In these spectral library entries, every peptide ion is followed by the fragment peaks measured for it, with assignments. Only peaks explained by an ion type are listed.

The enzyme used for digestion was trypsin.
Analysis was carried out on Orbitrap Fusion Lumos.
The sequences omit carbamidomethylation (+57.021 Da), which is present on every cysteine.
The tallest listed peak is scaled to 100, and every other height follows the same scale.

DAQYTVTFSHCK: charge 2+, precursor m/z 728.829
101.071 : 45 <immonium Q>; 101.107 : 5 <immonium K>; 110.071 : 21 <immonium H>; 120.080 : 5 <immonium F>; 129.102 : 65 <y1-H2O>;
130.086 : 12 <y1-NH3>; 136.075 : 18 <immonium Y>; 147.112 : 23 <y1>; 159.076 : 43 <a2>; 187.071 : 40 <b2>;
200.103 : 6 <AQ internal>; 201.123 : 6 <TV internal>; 247.107 : 12 <YT-H2O internal>; 265.117 : 9 <YT internal>; 307.143 : 24 <y2>;
315.129 : 39 <b3>; 444.202 : 19 <y3>; 473.216 : 6 <TFSH internal>; 478.193 : 10 <b4>; 531.234 : 29 <y4>;
561.230 : 13 <b5-H2O>; 626.798 : 15 <y10-H2O^2>; 678.303 : 24 <b6>; 779.349 : 82 <b7>; 878.416 : 47 <y7>;
979.466 : 100 <y8>; 996.425 : 9 <b9-NH3>; 1142.527 : 74 <y9>
Estimated confidence: 0.99

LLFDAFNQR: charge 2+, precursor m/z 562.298
120.081 : 16 <immonium F>; 175.119 : 3 <y1>; 199.180 : 53 <a2>; 227.175 : 20 <b2>; 233.164 : 5 <LF-CO internal>;
235.107 : 3 <FD-CO internal>; 261.159 : 2 <LF internal>; 263.103 : 8 <FD internal>; 286.152 : 2 <y2-NH3>; 303.177 : 2 <y2>;
334.140 : 4 <FDA internal>; 376.187 : 2 <LFD internal>; 400.195 : 3 <y3-NH3>; 417.221 : 7 <y3>; 449.215 : 1 <y7^2>;
547.261 : 1 <y4-NH3>; 564.287 : 17 <y4>; 635.325 : 49 <y5>; 733.327 : 2 <y6-NH3>; 750.351 : 47 <y6>;
879.407 : 2 <y7-H2O>; 880.387 : 3 <y7-NH3>; 897.420 : 100 <y7>; 1010.502 : 14 <y8>
Estimated confidence: 0.99